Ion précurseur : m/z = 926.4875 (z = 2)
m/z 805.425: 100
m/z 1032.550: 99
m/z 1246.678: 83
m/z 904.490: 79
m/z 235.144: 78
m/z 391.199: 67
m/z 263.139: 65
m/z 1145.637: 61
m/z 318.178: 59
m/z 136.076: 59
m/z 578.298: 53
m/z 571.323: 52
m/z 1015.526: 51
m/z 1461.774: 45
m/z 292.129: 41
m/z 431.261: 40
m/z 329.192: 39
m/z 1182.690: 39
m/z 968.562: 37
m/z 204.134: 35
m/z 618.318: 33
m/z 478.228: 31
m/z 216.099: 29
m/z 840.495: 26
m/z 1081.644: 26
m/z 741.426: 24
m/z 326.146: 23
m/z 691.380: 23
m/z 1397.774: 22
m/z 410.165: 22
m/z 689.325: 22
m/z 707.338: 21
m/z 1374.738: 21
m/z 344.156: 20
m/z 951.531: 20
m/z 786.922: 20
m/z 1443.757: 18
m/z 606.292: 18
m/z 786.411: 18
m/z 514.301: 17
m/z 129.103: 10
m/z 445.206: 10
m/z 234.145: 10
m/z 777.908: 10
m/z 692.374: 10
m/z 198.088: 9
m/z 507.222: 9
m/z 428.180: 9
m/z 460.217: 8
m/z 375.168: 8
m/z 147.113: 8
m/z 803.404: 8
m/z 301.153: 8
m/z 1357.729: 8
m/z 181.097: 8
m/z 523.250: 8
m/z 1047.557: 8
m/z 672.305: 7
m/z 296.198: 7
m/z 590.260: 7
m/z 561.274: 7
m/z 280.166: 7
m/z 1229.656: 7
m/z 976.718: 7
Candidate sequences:
- VYQSQTIQVNLM[+15.9949]LNGK, probability 99%
PTMs: oxidation on M12 | Theoretical neutral mass: 1850.9560 Da | Precursor error: +2.4 ppm | Share of listed intensity explained: 83% | Bonds covered: 14 of 15 | Source protein: Cerebellin-4 (CBLN4, Q9NTU7) | Residues: 129-144 | Organism: Homo sapiens | Neutral mass: 1850.960 Da | Order not shown by the fragments: V1-Y2
Fragment ions: y1 = 147.113, y2 = 204.134, y3 = 318.178, y4 = 431.261, y5 = 578.298, y6 = 691.380, y7 = 805.425, y8 = 904.490, y9 = 1032.550, y10 = 1145.637, y11 = 1246.678, y12 = 1374.738, y13 = 1461.774, b2 = 263.139, b3 = 391.199, b4 = 478.228, b5 = 606.292, b6 = 707.338, b9 = 1047.557, y1-H2O = 129.103, y3-NH3 = 301.153, y5-CH4SO = 514.301, y5-NH3 = 561.274, y7-CH4SO = 741.426, y8-CH4SO = 840.495, y9-NH3 = 1015.526, y10-CH4SO = 1081.644, y11-CH4SO = 1182.690, y11-NH3 = 1229.656, y12-NH3 = 1357.729, y13-CH4SO = 1397.774, y13-H2O = 1443.757, y14-H2O^2 = 786.411, b4-H2O = 460.217, b6-H2O = 689.325, a2 = 235.144, internal-QS-H2O = 198.088, internal-QS = 216.099, internal-YQ = 292.129, internal-QSQ-H2O = 326.146, internal-QSQ = 344.156, internal-NLM[+15.9949] = 375.168, internal-QSQT = 445.206, internal-YQSQ = 507.222, imm Y = 136.076

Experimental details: This one is from Homo sapiens. The peptides come from proteins digested with trypsin. Fragmentation mode: HCD.